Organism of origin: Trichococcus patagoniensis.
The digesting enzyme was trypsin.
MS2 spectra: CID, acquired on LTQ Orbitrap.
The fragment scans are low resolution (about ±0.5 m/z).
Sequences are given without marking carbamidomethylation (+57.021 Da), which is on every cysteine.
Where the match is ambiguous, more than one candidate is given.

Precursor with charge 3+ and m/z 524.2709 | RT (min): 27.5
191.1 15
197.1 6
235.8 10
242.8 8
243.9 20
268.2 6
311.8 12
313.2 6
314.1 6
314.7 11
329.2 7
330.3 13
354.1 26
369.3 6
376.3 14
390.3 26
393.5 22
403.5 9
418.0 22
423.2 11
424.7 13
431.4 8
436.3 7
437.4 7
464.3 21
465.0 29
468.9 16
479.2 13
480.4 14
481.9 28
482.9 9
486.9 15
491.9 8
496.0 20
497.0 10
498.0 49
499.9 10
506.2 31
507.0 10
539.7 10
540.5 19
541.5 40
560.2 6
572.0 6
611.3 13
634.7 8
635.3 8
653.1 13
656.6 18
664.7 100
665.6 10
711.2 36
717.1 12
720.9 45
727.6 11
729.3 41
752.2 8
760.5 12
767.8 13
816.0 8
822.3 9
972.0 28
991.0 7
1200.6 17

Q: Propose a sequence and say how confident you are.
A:
1. IEELNVGSMAHSVGK | high

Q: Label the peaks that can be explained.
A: 664.7 -> y13++, 729.3 -> y7+ or y14++, 390.3 -> y4+, 354.1 -> b3-H2O+, 486.9 -> y10++ or y14+++, 634.7 -> b12++, 437.4 -> y9++, 369.3 -> b7-H2O++

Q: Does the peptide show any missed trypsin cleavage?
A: There are none.

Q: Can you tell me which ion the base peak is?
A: It is y13++ at m/z 664.7: the last 13 residues (ELNVGSMAHSVGK), charge 2+.

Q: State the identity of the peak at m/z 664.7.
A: m/z 664.7 = y13++; the last 13 residues (ELNVGSMAHSVGK), charge 2+.

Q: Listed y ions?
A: y4, y9 and y13.